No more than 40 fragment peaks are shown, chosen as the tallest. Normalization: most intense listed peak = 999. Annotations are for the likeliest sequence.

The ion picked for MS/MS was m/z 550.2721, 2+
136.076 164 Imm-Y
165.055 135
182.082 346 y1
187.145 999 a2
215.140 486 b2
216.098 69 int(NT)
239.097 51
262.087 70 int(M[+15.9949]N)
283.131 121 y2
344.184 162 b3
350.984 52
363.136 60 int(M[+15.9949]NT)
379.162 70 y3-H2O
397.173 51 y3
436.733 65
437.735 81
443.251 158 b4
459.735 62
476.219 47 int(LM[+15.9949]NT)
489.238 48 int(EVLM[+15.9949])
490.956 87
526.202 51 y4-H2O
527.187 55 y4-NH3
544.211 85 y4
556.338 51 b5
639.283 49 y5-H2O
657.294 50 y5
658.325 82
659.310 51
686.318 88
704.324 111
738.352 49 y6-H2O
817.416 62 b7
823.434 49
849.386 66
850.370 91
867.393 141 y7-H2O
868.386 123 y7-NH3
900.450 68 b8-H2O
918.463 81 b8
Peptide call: TIEVLM[+15.9949]NTY
Reliability: firm
Modifications: oxidation on M6; Calculated monoisotopic mass: 1098.5267 Da; Explained intensity: 78%; Bonds covered: 7 of 8; Source protein: Ankyrin repeat and SOCS box protein 10 (ASB10, Q8WXI3); Taxon: Homo sapiens; Observed mass: 1098.530 Da; Order taken from the database: T1-I2

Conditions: Derived from Homo sapiens. Ion dissociation was performed by HCD.